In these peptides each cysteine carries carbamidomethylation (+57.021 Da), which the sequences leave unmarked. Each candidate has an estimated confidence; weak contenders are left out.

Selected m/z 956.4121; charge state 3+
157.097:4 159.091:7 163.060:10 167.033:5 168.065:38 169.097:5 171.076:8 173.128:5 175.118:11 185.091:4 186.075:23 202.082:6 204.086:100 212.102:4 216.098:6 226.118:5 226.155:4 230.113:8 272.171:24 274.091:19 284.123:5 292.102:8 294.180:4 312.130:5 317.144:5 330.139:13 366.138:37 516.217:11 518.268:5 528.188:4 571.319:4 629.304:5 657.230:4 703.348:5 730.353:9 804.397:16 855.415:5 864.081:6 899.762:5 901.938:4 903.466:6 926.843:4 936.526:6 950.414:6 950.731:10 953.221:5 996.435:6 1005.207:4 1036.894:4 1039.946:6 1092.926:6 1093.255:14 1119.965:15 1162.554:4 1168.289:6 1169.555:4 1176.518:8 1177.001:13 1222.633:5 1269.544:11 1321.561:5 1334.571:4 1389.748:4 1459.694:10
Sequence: NSQWICSNEECPGECLVTGQSHFK
Est. probability: 99%
Could also be: -
Modifications: only the fixed ones
Chemical formula: C119H179N35O42S3
Explained intensity: 27%
Bonds covered: 12 of 23
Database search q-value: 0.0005
Annotated peaks:
804.397 → y_7
1119.965 → y_19 2+
330.139 → b_3
516.217 → b_4
1269.544 → y_21 2+
1459.694 → y_13
950.731 → precursor-NH3 3+
730.353 → y_13 2+
1176.518 → y_20 2+
159.091 → immonium W
903.466 → y_8
202.082 → b_2
950.414 → precursor-H2O 3+
1039.946 → y_18 2+
996.435 → y_17 2+
284.123 → internal PGE
312.130 → b_3-H2O
703.348 → y_6
518.268 → y_4
629.304 → b_5
294.180 → y_2

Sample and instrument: Protein cleavage by trypsin. The spectra were recorded with HCD fragmentation.